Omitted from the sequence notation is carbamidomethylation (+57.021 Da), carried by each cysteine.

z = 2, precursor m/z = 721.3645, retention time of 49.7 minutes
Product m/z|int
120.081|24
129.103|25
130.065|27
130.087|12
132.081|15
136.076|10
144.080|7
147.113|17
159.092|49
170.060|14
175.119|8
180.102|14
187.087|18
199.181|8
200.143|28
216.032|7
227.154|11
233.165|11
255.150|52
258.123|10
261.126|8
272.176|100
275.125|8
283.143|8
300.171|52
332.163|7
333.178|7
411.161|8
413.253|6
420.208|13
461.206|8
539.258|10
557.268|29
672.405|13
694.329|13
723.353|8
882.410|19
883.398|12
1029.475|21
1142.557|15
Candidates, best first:
1. WLLFSTHHSGEK (confidence 99%)
Molecular formula: C67H96N18O18
Theoretical neutral mass: 1440.7150 Da
Precursor error: -0.4 ppm
Matched intensity: 59%
Protein match: UDP-N-acetylmuramoyl-L-alanyl-D-glutamate--2,6-diaminopimelate ligase (murE, B4F116)
Measured neutral mass: 1440.714 Da
Ions assigned:
mz,ion
147.11,y1
333.18,y3
420.21,y4
557.27,y5
694.33,y6
882.41,y8
1029.48,y9
1142.56,y10
300.17,b2
413.25,b3
129.10,y1-H2O
130.09,y1-NH3
539.26,y5-H2O
272.18,a2
275.13,int(HH)
411.16,int(HSGE)
120.08,imm. F
159.09,imm. W

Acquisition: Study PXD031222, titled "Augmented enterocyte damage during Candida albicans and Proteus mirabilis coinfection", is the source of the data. Species listed for the study: Candida albicans and Proteus mirabilis HI4320. The digest was prepared with trypsin. What were the spectra measured on? Q Exactive HF.